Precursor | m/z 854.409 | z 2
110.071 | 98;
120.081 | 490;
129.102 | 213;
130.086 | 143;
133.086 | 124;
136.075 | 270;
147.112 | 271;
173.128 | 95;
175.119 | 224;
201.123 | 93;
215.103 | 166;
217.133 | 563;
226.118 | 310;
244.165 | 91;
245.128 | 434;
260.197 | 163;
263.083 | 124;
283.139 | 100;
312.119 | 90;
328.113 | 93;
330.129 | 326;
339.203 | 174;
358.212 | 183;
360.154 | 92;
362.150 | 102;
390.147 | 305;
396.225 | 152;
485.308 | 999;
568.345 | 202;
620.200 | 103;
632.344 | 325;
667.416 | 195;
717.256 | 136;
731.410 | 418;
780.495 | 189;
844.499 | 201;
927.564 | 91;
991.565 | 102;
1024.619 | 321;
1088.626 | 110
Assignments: 147.112: y1 | 260.197: y2 | 485.308: y4 | 632.344: y5 | 731.410: y6 | 844.499: y7 | 991.565: y8 | 1088.626: y9 | 390.147: b3 | 620.200: b5 | 717.256: b6 | 129.102: y1-H2O | 130.086: y1-NH3 | 568.345: y5-CH4SO | 667.416: y6-CH4SO | 780.495: y7-CH4SO | 927.564: y8-CH4SO | 1024.619: y9-CH4SO | 263.083: a2 | 362.150: a3 | 215.103: int. VD | 217.133: int. PF-CO | 226.118: int. PQ | 245.128: int. PF | 328.113: int. DDP | 330.129: int. VDD | 339.203: int. PQI | 358.212: int. PFI | 360.154: int. DPF | 120.081: F immonium
Call: C(+39.99)FVDDPFIVM(+15.99)PQIK
Certainty: likely
Precursor neutral mass: 1706.803 Da

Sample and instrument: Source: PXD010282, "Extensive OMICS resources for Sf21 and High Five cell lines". Species listed for the study: Spodoptera frugiperda and Trichoplusia ni. Proteolytic enzyme: trypsin. Where isotope peaks gave a fragment's charge, it was converted to its singly charged m/z.